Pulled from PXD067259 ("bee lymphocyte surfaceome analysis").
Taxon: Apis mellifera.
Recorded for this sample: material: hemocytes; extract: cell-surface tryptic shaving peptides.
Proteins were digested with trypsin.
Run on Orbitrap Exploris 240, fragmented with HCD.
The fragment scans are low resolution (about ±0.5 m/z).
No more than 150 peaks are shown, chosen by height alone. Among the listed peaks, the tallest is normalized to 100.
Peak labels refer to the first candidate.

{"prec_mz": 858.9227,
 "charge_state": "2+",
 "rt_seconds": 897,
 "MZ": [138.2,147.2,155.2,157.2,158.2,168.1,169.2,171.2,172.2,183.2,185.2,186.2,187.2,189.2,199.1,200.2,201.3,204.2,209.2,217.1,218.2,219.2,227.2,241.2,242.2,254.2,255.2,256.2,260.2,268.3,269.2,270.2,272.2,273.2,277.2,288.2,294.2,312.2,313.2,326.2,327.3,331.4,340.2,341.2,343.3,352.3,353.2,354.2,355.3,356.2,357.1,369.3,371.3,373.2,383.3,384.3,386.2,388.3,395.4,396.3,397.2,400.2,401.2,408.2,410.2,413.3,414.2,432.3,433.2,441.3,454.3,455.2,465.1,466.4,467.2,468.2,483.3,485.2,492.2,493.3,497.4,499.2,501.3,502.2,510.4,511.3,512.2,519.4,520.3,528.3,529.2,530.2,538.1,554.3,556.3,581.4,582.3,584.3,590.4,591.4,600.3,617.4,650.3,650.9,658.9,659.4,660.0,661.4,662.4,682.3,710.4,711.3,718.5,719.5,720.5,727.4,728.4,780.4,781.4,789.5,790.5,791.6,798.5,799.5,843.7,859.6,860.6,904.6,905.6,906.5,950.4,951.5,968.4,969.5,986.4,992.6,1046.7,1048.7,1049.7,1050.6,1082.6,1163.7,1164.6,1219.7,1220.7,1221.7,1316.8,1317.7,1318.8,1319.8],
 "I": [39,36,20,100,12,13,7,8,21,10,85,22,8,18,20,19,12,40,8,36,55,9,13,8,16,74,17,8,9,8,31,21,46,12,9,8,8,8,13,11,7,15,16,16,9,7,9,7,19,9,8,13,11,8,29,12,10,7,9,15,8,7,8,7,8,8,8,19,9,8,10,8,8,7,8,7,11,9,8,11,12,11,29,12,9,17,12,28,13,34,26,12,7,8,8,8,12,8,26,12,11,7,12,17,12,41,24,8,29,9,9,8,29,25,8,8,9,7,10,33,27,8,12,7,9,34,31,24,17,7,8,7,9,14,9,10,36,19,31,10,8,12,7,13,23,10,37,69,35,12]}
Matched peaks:
  147.2 y1 +K
  218.2 y2 +A
  331.4 y3 +I
  432.3 y4 +T
  519.4 y5 +S
  590.4 y6 +A
  661.4 y7 +A
  718.5 y8 +G
  789.5 y9 +A
  395.4 y9++
  904.6 y10 +D
  1048.7 y12 +GS
  1219.7 y14 +GN
  1316.8 y15 +P
  658.9 y15++
  185.2 b2 +AL
  272.2 b3 +S
  401.2 b4 +E
  254.2 b3-H2O
  383.3 b4-H2O
  157.2 a2
  373.2 a4
  520.3 y5 isotope
  591.4 y6 isotope
  905.6 y10 isotope
ID: ALSEPGNGSDAGAASTIAK, probability 99%
Chemical formula: C70H117N21O29 | Precursor error: -1.0 ppm | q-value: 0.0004 | Species: Apis mellifera | Neutral mass: 1715.831 Da | Peptide ends: one end was not made by the enzyme | Order not fixed by the main ion series: A1-L2, G6-N7, G8-S9